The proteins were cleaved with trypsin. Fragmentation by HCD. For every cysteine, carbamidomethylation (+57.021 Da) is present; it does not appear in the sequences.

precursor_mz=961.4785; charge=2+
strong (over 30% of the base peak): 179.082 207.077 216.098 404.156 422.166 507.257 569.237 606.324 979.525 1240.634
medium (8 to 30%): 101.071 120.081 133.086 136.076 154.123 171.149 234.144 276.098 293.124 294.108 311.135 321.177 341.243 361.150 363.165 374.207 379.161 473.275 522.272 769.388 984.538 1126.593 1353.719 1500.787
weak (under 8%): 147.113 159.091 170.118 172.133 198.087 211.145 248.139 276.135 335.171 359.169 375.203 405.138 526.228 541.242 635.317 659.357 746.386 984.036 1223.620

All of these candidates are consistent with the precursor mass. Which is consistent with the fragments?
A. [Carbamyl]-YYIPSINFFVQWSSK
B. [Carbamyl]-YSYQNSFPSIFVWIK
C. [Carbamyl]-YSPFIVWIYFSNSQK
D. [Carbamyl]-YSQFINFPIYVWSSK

[Carbamyl]-YSQFINFPIYVWSSK, choice D.

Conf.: 90%
Labelled peaks:
ion	m/z
y1+	147.113
y2+	234.144
y3+	321.177
y4+	507.257
y5+	606.324
y6+	769.388
y8+	979.525
y9+	1126.593
y10+	1240.634
y11+	1353.719
y12+	1500.787
b1+	207.077
b2+	294.108
b3+	422.166
b4+	569.237
y10-NH3+	1223.620
b2-H2O+	276.098
b3-H2O+	404.156
b3-NH3+	405.138
a1+	179.082
a4+	541.242
int SQ-H2O	198.087
int PI	211.145
int SQ	216.098
int QF-CO	248.139
int QF	276.135
int NFP	359.169
int WSS	361.150
int SQF	363.165
int PIY	374.207
int FIN	375.203
int PIYV	473.275
int FINF	522.272
int PIYVW	659.357
int PIYVWS	746.386
imm Q	101.071
imm F	120.081
imm Y	136.076
imm W	159.091